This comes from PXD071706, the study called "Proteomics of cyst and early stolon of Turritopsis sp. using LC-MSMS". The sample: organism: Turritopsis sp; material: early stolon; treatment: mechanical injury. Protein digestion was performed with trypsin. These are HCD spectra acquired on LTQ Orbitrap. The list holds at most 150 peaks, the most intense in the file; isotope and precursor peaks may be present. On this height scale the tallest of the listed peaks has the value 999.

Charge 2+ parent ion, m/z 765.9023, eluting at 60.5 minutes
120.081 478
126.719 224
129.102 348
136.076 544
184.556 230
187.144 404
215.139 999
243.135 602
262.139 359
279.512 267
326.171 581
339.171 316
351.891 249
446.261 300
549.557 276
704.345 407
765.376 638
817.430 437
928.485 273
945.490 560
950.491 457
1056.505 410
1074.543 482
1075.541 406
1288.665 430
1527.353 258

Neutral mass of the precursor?
From (m/z − 1.00728) × 2 we get 1529.790 Da.

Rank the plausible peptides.
ELTLEQLEEALDK (confidence 98%)

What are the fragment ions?
m/z 215.139: a2
m/z 243.135: b2
m/z 326.171: b3-H2O
m/z 945.490: y8
m/z 817.430: y7
m/z 1288.665: y11
m/z 704.345: y6
m/z 262.139: y2
m/z 129.102: y1-H2O
m/z 446.261: y4

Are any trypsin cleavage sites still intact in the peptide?
There are none.

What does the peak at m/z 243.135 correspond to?
Peak at m/z 243.135, assigned b2: the first 2 residues (EL), charge 1+.

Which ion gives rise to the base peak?
For m/z 215.139, the assignment is a2: the first 2 residues (EL), charge 1+, minus CO.